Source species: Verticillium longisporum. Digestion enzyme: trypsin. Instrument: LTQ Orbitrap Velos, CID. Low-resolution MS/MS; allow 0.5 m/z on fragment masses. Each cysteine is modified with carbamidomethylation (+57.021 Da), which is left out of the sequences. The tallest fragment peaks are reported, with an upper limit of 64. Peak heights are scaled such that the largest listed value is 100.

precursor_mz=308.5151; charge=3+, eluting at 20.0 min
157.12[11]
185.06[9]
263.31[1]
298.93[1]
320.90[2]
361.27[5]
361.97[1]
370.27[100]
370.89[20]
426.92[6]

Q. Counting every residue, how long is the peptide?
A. 8 residues in total.

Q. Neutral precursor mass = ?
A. 922.523 Da, obtained as 3 × (m/z − 1.00728).

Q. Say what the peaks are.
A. y7^2 (426.92); b2 (185.06); y6-H2O^2 (361.27); a2 (157.12); y6^2 or y3-H2O (370.27)

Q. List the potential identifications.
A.
- AIVDHLQK 0.99

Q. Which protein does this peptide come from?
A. Heat shock protein hsp88 like (HYQ45_009346, A0A8I3ASC9), residues 296 to 303 (other genes whose proteins hold it: 6).

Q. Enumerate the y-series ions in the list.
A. y7.

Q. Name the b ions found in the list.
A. b2.